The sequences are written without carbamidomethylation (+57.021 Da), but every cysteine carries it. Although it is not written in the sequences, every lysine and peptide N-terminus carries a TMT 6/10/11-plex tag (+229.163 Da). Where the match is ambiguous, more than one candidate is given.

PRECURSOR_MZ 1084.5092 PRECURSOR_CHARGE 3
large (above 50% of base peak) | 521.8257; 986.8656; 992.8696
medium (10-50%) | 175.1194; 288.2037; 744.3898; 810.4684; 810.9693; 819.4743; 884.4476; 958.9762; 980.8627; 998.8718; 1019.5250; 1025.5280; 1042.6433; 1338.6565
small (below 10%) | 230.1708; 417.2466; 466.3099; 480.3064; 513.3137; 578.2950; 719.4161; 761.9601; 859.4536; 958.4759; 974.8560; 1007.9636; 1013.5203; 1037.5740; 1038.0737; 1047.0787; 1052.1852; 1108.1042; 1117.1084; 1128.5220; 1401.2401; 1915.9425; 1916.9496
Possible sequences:
  ERSKT[Phospho]PPSNLS[Phospho]PIEDAS[Phospho]PTEELR: highly likely
Chemical formula: C123[13C]8H220N33[15N]2O54P3
Precursor mass error: +2.8 ppm
Explained intensity: 43%
Species: Mus musculus
Precursor neutral mass: 3250.506 Da
Fragment assignments: 175.1194 y1, 230.1708 tag ion, 288.2037 y2, 417.2466 y3, 480.3064 b4^2+, 521.8257 b5-H3PO4^2+, 719.4161 b9-H3PO4^2+, 744.3898 y6, 859.4536 b11-H3PO4^2+, 884.4476 y8-H3PO4, 1013.5203 b13^2+, 1042.6433 b5-H3PO4, 1128.5220 y10-H3PO4, 1338.6565 y12-H3PO4

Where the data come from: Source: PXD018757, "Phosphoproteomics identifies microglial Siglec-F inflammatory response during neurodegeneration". This sample is of Mus musculus origin. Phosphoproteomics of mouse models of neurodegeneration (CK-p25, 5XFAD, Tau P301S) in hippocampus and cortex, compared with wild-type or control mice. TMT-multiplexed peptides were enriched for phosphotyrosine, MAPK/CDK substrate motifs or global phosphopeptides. Sample details: method: TMT labelled, phosphopeptide enrichment, LC-MS/MS. Proteolysis was carried out with trypsin. Fragmentation type: HCD.